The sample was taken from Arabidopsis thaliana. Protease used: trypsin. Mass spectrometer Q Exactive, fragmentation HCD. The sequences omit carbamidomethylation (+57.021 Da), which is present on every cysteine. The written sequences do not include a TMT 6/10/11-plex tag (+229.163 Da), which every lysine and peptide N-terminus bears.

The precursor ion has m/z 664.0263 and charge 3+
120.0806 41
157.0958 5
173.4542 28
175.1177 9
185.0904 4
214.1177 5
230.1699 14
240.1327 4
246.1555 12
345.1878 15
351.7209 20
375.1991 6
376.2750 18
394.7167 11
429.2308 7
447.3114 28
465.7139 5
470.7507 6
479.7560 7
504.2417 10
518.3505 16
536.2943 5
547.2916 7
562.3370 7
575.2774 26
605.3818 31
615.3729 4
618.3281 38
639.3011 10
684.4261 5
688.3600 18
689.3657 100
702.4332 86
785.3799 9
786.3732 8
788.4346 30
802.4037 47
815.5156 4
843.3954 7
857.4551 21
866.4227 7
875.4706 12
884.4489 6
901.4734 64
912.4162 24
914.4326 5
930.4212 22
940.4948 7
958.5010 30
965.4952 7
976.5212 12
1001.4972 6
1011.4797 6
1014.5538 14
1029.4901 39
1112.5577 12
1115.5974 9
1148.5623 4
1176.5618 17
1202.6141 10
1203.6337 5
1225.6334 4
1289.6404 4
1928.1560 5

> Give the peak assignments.
y1 +R 175.1177
y2 +A 246.1555
y3 +E 375.1991
y4 +E 504.2417
y5 +A 575.2774
y6 +L 688.3600
y7 +N 802.4037
y8 +V 901.4734
y9 +I 1014.5538
y10 +T 1115.5974
b3 +TES 547.2916
b4 +A 618.3281
b5 +A 689.3657
b6 +V 788.4346
b7 +S 875.4706
b8 +T 976.5212
y7-NH3 785.3799
y8-NH3 884.4489
b7-H2O 857.4551
b8-H2O 958.5010
internal VN 214.1177
tag ion 230.1699

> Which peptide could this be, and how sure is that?
* TESAAVSTIVNLAEEAR (99%)

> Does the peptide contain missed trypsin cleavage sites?
None were missed.

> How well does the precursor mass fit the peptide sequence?
Referenced to the computed m/z of 664.0267, the error is -0.5 ppm.